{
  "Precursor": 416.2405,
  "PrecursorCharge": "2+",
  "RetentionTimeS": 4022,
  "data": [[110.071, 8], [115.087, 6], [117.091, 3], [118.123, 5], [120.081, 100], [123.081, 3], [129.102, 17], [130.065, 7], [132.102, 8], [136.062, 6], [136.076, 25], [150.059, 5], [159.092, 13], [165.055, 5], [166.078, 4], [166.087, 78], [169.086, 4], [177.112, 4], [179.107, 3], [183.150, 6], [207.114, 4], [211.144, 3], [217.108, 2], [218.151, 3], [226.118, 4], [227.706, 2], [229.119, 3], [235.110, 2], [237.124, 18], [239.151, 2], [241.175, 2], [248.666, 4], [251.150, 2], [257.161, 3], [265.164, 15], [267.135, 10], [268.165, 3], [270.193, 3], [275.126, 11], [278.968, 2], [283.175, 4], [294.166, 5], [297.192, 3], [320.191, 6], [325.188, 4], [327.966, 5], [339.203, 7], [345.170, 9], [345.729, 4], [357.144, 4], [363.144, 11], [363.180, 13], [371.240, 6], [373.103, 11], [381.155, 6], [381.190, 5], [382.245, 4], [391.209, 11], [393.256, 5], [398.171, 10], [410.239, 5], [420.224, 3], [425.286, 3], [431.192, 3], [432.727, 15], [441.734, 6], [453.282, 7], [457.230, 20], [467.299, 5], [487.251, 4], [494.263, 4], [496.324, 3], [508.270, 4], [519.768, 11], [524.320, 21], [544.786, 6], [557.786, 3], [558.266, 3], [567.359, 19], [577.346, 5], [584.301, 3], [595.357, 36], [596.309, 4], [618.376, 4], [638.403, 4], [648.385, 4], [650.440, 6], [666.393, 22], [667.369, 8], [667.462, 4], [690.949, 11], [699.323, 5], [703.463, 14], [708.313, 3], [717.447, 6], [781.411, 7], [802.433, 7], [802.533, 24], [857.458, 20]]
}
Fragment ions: {"120.081": "immonium F", "166.087": "y1", "595.357": "b7", "666.393": "b8", "524.320": "b6", "567.359": "a7", "237.124": "y2", "339.203": "int. GPLA", "453.282": "b5", "577.346": "b7-H2O", "283.175": "int. KGP", "226.118": "b3-NH3", "648.385": "b8-H2O", "325.188": "b8-NH3++", "638.403": "a8", "496.324": "a6", "268.165": "int. GPL", "425.286": "a5"}
Leading candidate: GKGPLAAAF (95%)
Mass error: +1.7 ppm | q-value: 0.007 | Protein's organism: Homo sapiens | Measured neutral mass: 830.466 Da

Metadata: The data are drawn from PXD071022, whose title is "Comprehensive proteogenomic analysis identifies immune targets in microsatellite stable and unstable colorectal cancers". The sample comes from Homo sapiens. Sample conditions: material: primary tumor tissue (colon); clinical group: colorectal adenocarcinoma; extract: HLA class I peptides (W6/32 immunoprecipitation). There was no protease digestion in this experiment. The experiment used Orbitrap Ascend as its mass spectrometer.